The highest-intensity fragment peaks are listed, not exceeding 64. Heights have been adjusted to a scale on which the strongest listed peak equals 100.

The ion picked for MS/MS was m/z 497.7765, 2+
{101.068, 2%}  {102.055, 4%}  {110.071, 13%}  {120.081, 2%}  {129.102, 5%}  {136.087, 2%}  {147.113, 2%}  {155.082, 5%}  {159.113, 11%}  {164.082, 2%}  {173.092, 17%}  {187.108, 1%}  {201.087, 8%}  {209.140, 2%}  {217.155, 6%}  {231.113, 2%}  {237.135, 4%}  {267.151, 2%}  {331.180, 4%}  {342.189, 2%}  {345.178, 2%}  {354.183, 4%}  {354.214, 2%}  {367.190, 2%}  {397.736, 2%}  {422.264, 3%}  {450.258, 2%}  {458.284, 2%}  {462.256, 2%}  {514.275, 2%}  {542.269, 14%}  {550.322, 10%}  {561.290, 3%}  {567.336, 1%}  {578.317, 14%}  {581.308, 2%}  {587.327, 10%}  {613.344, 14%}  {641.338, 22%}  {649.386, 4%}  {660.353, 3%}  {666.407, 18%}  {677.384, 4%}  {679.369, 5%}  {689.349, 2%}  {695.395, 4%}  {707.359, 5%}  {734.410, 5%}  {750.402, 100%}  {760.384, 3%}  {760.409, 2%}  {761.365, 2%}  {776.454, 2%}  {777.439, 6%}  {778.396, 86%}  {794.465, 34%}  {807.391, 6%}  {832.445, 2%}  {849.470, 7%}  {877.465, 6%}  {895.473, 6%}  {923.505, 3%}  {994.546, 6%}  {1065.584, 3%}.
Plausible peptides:
* AEQGRVHVV (0.99)
PTMs: none; Chemical formula: C42H71N15O13; Monoisotopic mass: 993.5356 Da; Intensity explained: 72%; Cleavages seen: 7 of 8; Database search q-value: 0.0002; Protein: A disintegrin and metalloproteinase with thrombospondin motifs 2 (ADAMTS2, O95450); Position in protein: 203-211; Organism: Homo sapiens; Neutral mass: 993.538 Da
Fragment ions: 750.402 -> a7; 778.396 -> b7; 794.465 -> y7; 641.338 -> b6; 666.407 -> y6; 173.092 -> a2; 542.269 -> b5; 613.344 -> a6; 110.071 -> imm H; 201.087 -> b2; 849.470 -> a8; 777.439 -> y7-NH3; 217.155 -> y2; 994.546 -> p; 877.465 -> b8; 237.135 -> int. VH; 102.055 -> imm E; 923.505 -> y8; 760.384 -> b7-H2O; 209.140 -> int. VH-CO; 761.365 -> b7-NH3; 354.214 -> y3; 342.189 -> int. QGR; 397.736 -> y7++; 514.275 -> a5; 450.258 -> int. GRVH; 462.256 -> y8++

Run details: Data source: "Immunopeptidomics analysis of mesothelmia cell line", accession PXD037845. Taxon: Homo sapiens. The peptides under study were measured in the absence of a protease digestion step. Mass spectrometer: Orbitrap Fusion.